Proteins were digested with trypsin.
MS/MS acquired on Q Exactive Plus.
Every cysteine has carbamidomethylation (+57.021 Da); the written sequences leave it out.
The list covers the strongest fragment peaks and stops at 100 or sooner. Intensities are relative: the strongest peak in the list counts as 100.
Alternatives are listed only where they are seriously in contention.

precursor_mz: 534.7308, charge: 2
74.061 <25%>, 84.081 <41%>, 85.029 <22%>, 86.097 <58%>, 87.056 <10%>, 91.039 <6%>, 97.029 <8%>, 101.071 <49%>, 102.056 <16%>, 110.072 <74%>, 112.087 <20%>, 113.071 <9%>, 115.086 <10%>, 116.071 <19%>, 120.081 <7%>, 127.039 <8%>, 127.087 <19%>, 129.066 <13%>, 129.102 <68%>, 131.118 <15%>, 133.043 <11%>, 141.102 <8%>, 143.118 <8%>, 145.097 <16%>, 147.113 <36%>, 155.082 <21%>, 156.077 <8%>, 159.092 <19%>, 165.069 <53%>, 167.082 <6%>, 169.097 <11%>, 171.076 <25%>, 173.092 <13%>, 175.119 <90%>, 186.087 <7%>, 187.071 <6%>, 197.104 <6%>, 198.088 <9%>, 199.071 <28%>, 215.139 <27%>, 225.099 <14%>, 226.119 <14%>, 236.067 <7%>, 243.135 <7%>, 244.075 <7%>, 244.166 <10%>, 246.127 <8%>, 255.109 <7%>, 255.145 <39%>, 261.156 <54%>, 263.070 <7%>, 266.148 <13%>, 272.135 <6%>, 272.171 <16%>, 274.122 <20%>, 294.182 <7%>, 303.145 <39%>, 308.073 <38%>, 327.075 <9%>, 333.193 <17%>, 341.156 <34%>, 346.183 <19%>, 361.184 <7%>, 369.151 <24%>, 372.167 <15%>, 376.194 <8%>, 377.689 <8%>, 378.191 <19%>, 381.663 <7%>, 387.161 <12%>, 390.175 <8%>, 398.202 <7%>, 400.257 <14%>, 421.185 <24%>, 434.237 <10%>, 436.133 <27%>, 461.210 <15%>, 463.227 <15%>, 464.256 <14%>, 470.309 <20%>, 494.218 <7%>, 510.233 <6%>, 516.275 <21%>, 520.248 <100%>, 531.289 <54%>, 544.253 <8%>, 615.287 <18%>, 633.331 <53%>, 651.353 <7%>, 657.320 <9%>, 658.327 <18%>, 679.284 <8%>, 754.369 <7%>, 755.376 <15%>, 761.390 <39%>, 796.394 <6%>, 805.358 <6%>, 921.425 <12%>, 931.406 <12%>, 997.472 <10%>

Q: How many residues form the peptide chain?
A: 9 residues in total.

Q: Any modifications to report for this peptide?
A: Yes, it bears oxidation on M1.

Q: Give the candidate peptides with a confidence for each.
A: M(ox)CQIGSSNR
Posterior probability: 0.99
Lower-ranked matches: none in contention

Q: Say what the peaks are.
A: 175.12 [y_1], 376.19 [y_3], 463.23 [y_4], 520.25 [y_5], 633.33 [y_6], 761.39 [y_7], 921.43 [y_8], 461.21 [y_8(2+)], 308.07 [b_2], 436.13 [b_3], 272.14 [y_2-17], 244.08 [b_2-64], 86.10 [L/I immonium], 87.06 [N immonium], 101.07 [Q immonium], 112.09 [R-17 immonium], 133.04 [C(cam) immonium]

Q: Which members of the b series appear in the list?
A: b2 and b3.

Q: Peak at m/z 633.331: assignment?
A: At m/z 633.331 the ion is y_6, which denotes the last 6 residues (IGSSNR), charge 1+.

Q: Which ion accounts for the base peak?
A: The identity of the m/z 520.248 peak is y_5: the last 5 residues (GSSNR), charge 1+.

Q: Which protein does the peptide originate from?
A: Fibrillin-1 (FBN1, A0A8C0T391), residues 2347 to 2355 (shared; other genes: 4).